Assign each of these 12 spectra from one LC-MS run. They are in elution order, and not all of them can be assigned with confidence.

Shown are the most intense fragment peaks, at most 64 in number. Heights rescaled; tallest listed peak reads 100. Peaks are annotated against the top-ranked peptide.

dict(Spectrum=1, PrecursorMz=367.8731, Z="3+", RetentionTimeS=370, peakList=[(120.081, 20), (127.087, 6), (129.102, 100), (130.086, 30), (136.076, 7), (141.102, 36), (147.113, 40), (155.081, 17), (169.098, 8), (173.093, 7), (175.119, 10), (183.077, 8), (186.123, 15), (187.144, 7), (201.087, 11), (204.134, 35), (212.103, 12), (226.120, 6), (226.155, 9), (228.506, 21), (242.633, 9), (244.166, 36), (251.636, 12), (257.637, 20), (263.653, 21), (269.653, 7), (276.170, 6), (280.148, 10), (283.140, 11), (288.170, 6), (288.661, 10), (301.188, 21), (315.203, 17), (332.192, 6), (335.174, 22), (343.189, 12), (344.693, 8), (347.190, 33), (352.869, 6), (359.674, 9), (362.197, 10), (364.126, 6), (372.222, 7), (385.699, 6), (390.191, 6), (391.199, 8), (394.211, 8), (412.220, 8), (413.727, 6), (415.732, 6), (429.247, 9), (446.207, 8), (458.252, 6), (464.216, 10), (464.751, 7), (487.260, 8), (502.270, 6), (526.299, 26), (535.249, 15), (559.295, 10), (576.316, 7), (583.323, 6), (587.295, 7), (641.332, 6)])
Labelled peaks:
147.113	y(1)
244.166	y(2)
315.203	y(3)
429.247	y(4)
526.299	y(5)
263.653	y(5)²⁺
641.332	y(6)
413.727	y(7)²⁺
487.260	y(8)²⁺
276.170	b(2)
576.316	b(4)
288.661	b(4)²⁺
394.211	b(6)²⁺
129.102	y(1)-H2O
130.086	y(1)-NH3
226.155	y(2)-H2O
412.220	y(4)-NH3
559.295	b(4)-NH3
280.148	b(4)-NH3²⁺
385.699	b(6)-NH3²⁺
362.197	precursor-NH3³⁺
283.140	int. PNA
120.081	F immonium
Top candidate: KFK[Carbamidomethyl]DPNAPK
Confidence in the match: uncertain
Close rivals: K[Carbamidomethyl]FKDPNAPK (outside chance); [Carbamidomethyl]-KFKDPNAPK (outside chance); KFKD[Carbamidomethyl]PNAPK (outside chance)
Positional isomers that this scan does not fully resolve.

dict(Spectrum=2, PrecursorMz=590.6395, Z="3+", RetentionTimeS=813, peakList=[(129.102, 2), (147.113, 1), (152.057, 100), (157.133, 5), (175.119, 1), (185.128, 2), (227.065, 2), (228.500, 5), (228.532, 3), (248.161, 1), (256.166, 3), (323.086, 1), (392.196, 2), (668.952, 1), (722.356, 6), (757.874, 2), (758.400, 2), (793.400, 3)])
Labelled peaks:
147.113	y(1)
722.356	y(12)²⁺
757.874	y(13)²⁺
793.400	y(14)²⁺
185.128	b(2)
256.166	b(3)
129.102	y(1)-H2O
157.133	a(2)
Top candidate: ALAAPAAEEK[Carbamidomethyl]EEAREK
Confidence in the match: outside chance
Close rivals: ALAAPAAEEKEEARE[Carbamidomethyl]K (outside chance); ALAAPAAEEKE[Carbamidomethyl]EAREK (outside chance); ALAAPAAEEKEE[Carbamidomethyl]AREK (outside chance)
Positional isomers that this scan does not fully resolve.

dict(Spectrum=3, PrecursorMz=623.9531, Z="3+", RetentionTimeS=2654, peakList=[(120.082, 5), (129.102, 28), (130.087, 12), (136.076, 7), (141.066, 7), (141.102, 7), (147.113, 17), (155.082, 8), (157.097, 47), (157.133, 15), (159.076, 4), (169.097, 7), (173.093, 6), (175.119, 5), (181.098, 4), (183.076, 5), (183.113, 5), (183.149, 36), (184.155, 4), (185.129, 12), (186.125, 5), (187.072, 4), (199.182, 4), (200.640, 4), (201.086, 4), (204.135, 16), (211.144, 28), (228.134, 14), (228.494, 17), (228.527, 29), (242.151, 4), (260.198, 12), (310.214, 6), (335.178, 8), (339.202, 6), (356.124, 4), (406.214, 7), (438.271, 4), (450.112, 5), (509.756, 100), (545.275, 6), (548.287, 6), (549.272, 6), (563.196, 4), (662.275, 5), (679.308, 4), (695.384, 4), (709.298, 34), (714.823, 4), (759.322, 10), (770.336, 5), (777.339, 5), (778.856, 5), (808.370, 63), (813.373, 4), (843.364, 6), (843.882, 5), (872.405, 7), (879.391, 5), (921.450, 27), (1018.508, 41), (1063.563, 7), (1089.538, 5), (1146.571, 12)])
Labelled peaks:
147.113	y(1)
335.178	y(2)
406.214	y(3)
548.287	y(5)
679.308	y(11)²⁺
714.823	y(12)²⁺
778.856	y(13)²⁺
843.364	y(14)²⁺
185.129	b(2)
129.102	y(1)-H2O
130.087	y(1)-NH3
777.339	y(7)-NH3
770.336	y(13)-NH3²⁺
157.133	a(2)
136.076	Y immonium
Top candidate: LAEQAERYDDMAAAM[Carbamidomethyl]K
Confidence in the match: uncertain

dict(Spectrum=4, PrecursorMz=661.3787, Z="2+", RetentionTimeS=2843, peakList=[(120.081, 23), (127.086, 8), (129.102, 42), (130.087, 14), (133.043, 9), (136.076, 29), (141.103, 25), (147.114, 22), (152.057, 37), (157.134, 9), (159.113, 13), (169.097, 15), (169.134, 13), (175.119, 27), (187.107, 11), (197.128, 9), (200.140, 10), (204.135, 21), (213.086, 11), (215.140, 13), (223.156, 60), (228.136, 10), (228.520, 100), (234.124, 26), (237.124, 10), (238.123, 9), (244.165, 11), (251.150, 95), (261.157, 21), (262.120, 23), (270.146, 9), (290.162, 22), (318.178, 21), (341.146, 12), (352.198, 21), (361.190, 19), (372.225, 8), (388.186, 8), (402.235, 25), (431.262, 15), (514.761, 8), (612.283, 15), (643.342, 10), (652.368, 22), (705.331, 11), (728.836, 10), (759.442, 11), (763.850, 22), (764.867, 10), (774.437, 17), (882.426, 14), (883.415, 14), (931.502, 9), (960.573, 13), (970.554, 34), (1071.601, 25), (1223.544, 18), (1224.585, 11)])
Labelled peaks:
147.114	y(1)
204.135	y(2)
261.157	y(3)
774.437	y(7)
970.554	y(9)
1071.601	y(10)
251.150	b(2)
352.198	b(3)
129.102	y(1)-H2O
130.087	y(1)-NH3
187.107	y(2)-NH3
223.156	a(2)
652.368	precursor-H2O²⁺
228.136	int. LGG
Top candidate: HLTPVTLE[Carbamidomethyl]LGGK
Confidence in the match: outside chance
Close rivals: HLTPVTLELGGK[Carbamidomethyl] (outside chance)
Positional isomers that this scan does not fully resolve.

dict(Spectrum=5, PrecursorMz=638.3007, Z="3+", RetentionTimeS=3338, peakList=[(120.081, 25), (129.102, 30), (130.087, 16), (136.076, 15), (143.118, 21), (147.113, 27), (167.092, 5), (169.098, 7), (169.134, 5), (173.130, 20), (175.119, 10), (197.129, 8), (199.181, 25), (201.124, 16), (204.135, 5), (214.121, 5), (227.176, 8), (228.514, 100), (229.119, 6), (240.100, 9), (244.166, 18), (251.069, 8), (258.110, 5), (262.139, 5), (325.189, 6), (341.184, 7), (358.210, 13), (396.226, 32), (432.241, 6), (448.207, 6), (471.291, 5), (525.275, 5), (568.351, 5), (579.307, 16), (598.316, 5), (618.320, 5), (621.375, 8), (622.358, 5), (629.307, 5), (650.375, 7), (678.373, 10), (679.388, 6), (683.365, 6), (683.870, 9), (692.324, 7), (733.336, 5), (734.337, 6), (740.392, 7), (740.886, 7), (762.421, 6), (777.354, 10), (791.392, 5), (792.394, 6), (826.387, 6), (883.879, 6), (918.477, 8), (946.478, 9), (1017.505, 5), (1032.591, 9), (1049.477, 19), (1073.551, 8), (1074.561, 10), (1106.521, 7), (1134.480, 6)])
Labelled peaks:
147.113	y(1)
262.139	y(2)
1134.480	y(9)
432.241	b(4)
579.307	b(5)
678.373	b(6)
733.336	b(12)²⁺
826.387	b(14)²⁺
883.879	b(15)²⁺
129.102	y(1)-H2O
130.087	y(1)-NH3
120.081	F immonium
Top candidate: RGFAFVTFDDH[Carbamidomethyl]DSVDK
Confidence in the match: outside chance
Close rivals: RGFAFVTFD[Carbamidomethyl]DHDSVDK (outside chance); RGFAFVTFDD[Carbamidomethyl]HDSVDK (outside chance); RGFAFVTFDDHD[Carbamidomethyl]SVDK (outside chance)
Positional isomers that this scan does not fully resolve.

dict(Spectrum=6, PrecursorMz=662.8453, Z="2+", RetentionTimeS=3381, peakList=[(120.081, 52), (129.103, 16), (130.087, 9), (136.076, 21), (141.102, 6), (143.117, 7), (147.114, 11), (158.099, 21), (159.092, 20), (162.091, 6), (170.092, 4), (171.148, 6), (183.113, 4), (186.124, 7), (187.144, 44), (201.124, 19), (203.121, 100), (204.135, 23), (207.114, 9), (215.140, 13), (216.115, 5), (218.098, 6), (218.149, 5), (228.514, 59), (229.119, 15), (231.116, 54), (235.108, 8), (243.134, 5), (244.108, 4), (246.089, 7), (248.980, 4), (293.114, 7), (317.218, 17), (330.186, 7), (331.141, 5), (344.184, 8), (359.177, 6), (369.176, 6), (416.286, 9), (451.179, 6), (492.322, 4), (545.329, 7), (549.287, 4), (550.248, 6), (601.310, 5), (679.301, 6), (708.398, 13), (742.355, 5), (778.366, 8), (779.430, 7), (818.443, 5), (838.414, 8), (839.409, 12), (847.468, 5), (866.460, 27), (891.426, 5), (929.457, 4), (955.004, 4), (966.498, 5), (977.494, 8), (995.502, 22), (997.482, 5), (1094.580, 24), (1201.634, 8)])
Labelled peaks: nothing assigned
Top candidate: unassigned

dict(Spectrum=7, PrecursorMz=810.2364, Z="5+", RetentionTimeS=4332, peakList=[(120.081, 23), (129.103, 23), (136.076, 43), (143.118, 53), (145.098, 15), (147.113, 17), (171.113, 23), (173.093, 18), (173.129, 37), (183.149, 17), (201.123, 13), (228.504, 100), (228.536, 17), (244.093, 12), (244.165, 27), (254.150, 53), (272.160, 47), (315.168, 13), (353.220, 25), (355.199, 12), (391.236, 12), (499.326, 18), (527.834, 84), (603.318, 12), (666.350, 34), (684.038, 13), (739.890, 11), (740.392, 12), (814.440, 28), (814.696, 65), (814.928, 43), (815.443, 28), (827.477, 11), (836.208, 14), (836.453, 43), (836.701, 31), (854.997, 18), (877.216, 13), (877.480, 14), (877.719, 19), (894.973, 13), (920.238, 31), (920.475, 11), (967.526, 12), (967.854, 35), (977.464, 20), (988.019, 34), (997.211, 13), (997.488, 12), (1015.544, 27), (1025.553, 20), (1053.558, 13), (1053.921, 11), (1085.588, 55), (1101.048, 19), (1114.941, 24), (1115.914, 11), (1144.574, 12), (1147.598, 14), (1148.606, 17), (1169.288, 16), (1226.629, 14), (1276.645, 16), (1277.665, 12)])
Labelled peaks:
147.113	y(1)
145.098	y(3)²⁺
527.834	y(9)²⁺
854.997	y(15)²⁺
1025.553	y(18)²⁺
684.038	y(18)³⁺
967.526	y(25)³⁺
1015.544	y(27)³⁺
1085.588	y(29)³⁺
171.113	b(2)
272.160	b(3)
1147.598	b(12)
129.103	y(1)-H2O
201.123	y(2)-NH3
254.150	b(3)-H2O
353.220	b(4)-H2O
1226.629	b(13)-H2O
143.118	a(2)
244.165	a(3)
355.199	int. KPE
136.076	Y immonium
967.854	y(25)³⁺ 13C
1148.606	b(12) 13C
Top candidate: GITVTAYSPLGSPDRPWAKPEDPSLLEDPK[Carbamidomethyl]IKEIAAK
Confidence in the match: outside chance
Close rivals: GITVTAYSPLGSPDRPWAKPEDPSLLEDPKIK[Carbamidomethyl]EIAAK (outside chance); GITVTAYSPLGSPDRPWAKPEDPSLLEDPKIKE[Carbamidomethyl]IAAK (outside chance)
Positional isomers that this scan does not fully resolve.

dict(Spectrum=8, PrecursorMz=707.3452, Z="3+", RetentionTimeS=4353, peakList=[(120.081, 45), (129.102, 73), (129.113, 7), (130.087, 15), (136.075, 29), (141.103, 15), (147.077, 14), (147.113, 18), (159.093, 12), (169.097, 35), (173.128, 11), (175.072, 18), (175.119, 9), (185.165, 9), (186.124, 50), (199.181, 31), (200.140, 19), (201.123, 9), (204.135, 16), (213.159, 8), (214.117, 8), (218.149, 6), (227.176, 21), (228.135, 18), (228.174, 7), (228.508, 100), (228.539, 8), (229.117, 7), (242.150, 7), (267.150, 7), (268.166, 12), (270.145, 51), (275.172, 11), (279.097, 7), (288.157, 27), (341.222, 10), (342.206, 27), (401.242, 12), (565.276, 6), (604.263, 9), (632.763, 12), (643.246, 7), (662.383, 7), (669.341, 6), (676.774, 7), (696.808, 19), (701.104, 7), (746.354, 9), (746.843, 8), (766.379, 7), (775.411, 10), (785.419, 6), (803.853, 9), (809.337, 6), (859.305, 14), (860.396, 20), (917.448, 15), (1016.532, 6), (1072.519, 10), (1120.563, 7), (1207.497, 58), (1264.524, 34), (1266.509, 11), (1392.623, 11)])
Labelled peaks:
147.113	y(1)
218.149	y(2)
565.276	y(5)
809.337	y(7)
1207.497	y(10)
1392.623	y(11)
696.808	y(11)²⁺
746.354	y(12)²⁺
803.853	y(13)²⁺
860.396	y(14)²⁺
175.072	b(2)
288.157	b(3)
401.242	b(4)
129.102	y(1)-H2O
130.087	y(1)-NH3
200.140	y(2)-H2O
201.123	y(2)-NH3
270.145	b(3)-H2O
147.077	a(2)
342.206	int. LLD
159.093	W immonium
Top candidate: SSILLDVK[Carbamidomethyl]PWDDETDMAK
Confidence in the match: uncertain
Close rivals: SSILLDVKPWD[Carbamidomethyl]DETDMAK (outside chance)
Positional isomers that this scan does not fully resolve.

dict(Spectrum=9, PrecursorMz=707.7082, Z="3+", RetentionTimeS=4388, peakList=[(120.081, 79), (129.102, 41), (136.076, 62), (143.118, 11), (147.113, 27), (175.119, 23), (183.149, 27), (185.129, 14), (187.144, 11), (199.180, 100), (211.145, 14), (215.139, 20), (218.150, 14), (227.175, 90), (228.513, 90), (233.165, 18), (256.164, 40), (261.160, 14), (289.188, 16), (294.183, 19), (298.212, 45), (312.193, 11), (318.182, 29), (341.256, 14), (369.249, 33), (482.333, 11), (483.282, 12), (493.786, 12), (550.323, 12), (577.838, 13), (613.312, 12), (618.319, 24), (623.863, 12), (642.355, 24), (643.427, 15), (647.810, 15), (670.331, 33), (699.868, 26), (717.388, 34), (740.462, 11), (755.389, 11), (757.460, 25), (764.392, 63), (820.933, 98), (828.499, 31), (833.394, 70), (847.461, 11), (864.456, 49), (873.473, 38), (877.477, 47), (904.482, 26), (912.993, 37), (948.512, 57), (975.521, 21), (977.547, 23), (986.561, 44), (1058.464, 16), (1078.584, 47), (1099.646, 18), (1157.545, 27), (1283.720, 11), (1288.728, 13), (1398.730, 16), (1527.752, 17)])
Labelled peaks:
175.119	y(1)
618.319	y(4)
717.388	y(5)
864.456	y(6)
977.547	y(7)
1078.584	y(8)
1288.728	y(10)
613.312	b(5)
670.331	b(6)
833.394	b(7)
294.183	int. PIT-H2O
312.193	int. PIT
318.182	int. FIG
120.081	F immonium
136.076	Y immonium
Top candidate: HSQFIGYPITLFVEK[Carbamidomethyl]ER
Confidence in the match: uncertain
Close rivals: HSQFIGYPITLFVEKE[Carbamidomethyl]R (outside chance); HSQFIGYPITLFVE[Carbamidomethyl]KER (outside chance)
Positional isomers that this scan does not fully resolve.

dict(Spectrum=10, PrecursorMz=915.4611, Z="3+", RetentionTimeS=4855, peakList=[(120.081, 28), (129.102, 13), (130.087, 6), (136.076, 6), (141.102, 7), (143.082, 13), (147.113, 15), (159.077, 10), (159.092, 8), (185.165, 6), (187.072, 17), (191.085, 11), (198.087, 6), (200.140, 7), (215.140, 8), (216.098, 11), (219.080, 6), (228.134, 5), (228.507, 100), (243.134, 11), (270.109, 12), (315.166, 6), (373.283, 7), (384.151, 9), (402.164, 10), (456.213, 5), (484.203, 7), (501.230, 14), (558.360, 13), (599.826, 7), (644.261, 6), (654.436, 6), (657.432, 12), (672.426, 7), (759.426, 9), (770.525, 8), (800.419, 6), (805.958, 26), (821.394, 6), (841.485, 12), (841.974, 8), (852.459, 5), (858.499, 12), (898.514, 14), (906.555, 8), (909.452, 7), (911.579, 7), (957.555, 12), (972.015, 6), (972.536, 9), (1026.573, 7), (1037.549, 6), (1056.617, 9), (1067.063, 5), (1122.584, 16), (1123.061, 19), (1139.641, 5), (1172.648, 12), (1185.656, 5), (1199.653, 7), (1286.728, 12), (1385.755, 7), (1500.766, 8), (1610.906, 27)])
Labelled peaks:
147.113	y(1)
373.283	y(3)
672.426	y(6)
1172.648	y(10)
1610.906	y(14)
805.958	y(14)²⁺
841.485	y(15)²⁺
972.015	y(18)²⁺
1122.584	y(21)²⁺
187.072	b(2)
402.164	b(4)
501.230	b(5)
129.102	y(1)-H2O
130.087	y(1)-NH3
1026.573	y(9)-NH3
270.109	b(3)-H2O
384.151	b(4)-H2O
484.203	b(5)-NH3
159.077	a(2)
909.452	precursor-H2O³⁺
315.166	int. TNV
120.081	F immonium
Top candidate: DATNVGDEGGFAPN[Deamidated]ILENKEGLELLK
Confidence in the match: uncertain
Close rivals: DATNVGDEGGFAPNILEN[Deamidated]KEGLELLK (outside chance)
Positional isomers that this scan does not fully resolve.

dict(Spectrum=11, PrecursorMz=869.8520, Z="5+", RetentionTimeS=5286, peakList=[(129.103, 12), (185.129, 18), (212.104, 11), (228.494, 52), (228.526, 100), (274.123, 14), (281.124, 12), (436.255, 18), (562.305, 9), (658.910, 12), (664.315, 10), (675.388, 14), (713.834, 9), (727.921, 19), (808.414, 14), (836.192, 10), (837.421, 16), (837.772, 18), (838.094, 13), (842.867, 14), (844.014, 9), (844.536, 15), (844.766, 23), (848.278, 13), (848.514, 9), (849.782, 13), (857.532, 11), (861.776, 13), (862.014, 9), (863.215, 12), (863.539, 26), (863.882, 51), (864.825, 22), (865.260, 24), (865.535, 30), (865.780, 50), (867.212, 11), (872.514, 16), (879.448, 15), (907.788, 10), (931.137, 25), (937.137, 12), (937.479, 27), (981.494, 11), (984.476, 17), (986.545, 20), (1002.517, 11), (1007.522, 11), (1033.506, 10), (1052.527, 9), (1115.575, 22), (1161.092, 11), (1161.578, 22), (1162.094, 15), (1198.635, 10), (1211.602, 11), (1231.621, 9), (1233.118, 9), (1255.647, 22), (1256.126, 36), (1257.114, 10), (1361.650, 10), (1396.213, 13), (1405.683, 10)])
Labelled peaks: nothing assigned
Top candidate: unknown

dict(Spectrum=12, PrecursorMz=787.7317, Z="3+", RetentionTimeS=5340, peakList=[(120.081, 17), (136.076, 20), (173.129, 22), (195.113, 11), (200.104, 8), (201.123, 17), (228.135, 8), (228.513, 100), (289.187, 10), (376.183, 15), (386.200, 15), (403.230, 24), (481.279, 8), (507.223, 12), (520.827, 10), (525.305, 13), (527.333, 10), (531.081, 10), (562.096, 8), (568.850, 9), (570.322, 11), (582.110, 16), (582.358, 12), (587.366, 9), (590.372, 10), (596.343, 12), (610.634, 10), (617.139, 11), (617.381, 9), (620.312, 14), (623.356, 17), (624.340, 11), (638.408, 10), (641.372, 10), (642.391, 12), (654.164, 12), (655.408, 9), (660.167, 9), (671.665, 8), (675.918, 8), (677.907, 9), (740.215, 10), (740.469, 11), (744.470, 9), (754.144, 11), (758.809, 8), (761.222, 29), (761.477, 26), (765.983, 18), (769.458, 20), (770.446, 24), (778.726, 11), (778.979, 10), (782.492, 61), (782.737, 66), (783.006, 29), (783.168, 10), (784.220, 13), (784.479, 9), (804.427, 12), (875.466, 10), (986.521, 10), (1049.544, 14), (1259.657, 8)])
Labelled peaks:
376.183	y(3)
507.223	y(4)
620.312	y(5)
804.427	y(7)
875.466	y(8)
201.123	b(2)
173.129	a(2)
136.076	Y immonium
Top candidate: SINPDEAVAYGAAVQAAILMGD[Carbamidomethyl]K
Confidence in the match: outside chance
Close rivals: SINPDEAVAYGAAVQAAILMGDK[Carbamidomethyl] (outside chance)
Positional isomers that this scan does not fully resolve.

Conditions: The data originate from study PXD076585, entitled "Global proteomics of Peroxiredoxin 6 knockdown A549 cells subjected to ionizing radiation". Origin (species): Homo sapiens. Experimental condition: strain: A549; material: cells. Digestion: trypsin. Instrument: Orbitrap Exploris 480; fragmentation: HCD.